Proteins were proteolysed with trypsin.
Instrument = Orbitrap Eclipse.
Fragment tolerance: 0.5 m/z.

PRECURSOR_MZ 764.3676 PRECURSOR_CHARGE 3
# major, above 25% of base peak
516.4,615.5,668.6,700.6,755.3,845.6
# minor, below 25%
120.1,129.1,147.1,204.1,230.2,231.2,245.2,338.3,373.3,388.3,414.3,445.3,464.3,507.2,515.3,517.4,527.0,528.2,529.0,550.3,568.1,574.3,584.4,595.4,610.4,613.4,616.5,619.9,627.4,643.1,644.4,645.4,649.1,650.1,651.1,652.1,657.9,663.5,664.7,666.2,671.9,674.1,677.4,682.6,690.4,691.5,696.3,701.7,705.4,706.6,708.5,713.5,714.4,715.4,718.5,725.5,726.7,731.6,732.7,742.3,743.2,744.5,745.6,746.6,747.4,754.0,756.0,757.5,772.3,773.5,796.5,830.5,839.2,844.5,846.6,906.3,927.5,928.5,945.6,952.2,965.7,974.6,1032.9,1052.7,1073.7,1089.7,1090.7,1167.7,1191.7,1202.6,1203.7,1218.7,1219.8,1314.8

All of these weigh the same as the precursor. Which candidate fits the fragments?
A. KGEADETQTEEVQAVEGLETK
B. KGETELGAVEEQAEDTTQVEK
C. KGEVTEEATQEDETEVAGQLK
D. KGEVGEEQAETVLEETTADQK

It's C: KGEVTEEATQEDETEVAGQLK. How many b and y ions does each candidate match? 12 for A, 7 for B, 21 for C and 10 for D.

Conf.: firm, 99%
What each peak is:
147.1: y1 +K
388.3: y3 +QL
445.3: y4 +G
516.4: y5 +A
615.5: y6 +V
744.5: y7 +E
845.6: y8 +T
974.6: y9 +E
1089.7: y10 +D
1218.7: y11 +E
674.1: y12^2+ +Q
414.3: b4
644.4: b6 +TE
773.5: b7 +E
844.5: b8 +A
945.6: b9 +T
1202.6: b11 +QE
627.4: b6-NH3
927.5: b9-H2O
517.4: y5 isotope
616.5: y6 isotope
645.4: b6 isotope
846.6: y8 isotope
1090.7: y10 isotope
1219.8: y11 isotope